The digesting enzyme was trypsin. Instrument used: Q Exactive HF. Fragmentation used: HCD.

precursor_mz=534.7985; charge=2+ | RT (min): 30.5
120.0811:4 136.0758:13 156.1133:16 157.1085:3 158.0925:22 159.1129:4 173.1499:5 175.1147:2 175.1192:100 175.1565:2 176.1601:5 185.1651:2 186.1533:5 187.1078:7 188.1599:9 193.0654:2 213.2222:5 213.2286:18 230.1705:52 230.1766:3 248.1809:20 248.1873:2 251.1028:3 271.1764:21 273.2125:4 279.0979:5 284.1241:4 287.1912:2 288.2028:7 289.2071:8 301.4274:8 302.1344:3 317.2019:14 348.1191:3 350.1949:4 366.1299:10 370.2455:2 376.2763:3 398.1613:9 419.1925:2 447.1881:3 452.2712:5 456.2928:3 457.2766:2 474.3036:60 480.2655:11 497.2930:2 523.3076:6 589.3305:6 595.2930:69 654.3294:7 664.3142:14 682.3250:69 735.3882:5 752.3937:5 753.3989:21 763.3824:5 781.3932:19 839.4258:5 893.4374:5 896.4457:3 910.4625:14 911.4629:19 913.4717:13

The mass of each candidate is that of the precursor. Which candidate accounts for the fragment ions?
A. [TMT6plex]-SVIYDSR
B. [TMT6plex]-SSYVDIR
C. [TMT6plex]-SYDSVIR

C ([TMT6plex]-SYDSVIR). How many b and y ions match? 3 for A, 5 for B and 10 for C.

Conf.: near certain
Fragment ions: 136.0758: Imm-Y | 157.1085: y1-H2O | 158.0925: y1-NH3 | 159.1129: int. SV-CO | 175.1192: y1 | 187.1078: int. SV | 230.1705: cleaved tag | 251.1028: int. YD-CO | 271.1764: y2-NH3 | 279.0979: int. YD | 284.1241: int. DSV-H2O | 288.2028: y2 | 289.2071: a1 | 302.1344: int. DSV | 317.2019: b1 | 348.1191: int. YDS-H2O | 366.1299: int. YDS | 370.2455: y3-NH3 | 452.2712: a2 | 456.2928: y4-H2O | 457.2766: y4-NH3 | 474.3036: y4 | 480.2655: b2 | 589.3305: y5 | 595.2930: b3 | 654.3294: a4 | 664.3142: b4-H2O | 682.3250: b4 | 752.3937: y6 | 753.3989: a5 | 763.3824: b5-H2O | 781.3932: b5